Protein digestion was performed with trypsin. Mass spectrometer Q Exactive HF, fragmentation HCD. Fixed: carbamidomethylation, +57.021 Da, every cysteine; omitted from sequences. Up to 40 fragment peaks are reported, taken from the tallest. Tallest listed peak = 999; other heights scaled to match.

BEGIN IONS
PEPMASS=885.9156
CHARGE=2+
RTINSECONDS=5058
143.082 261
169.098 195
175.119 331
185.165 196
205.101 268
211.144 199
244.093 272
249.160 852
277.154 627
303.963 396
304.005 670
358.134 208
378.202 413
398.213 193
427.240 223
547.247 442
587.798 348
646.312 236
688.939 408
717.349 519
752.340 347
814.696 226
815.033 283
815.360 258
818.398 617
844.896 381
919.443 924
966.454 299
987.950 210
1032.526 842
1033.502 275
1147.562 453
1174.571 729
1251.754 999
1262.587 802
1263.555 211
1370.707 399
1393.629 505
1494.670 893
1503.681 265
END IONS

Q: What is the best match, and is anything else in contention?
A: YLTMDDLTTAVEENR [99%]

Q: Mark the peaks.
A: y1 at 175.119 | y4 at 547.247 | y5 at 646.312 | y6 at 717.349 | y7 at 818.398 | y8 at 919.443 | y9 at 1032.526 | y10 at 1147.562 | y11 at 1262.587 | y12 at 1393.629 | y13 at 1494.670 | b2 at 277.154 | b3 at 378.202 | a2 at 249.160 | int EN at 244.093

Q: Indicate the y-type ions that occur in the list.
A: y1, y4, y5, y6, y7, y8, y9, y10, y11, y12 and y13.

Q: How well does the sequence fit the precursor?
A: The calculated m/z comes out at 885.9144, for an error of +1.4 ppm.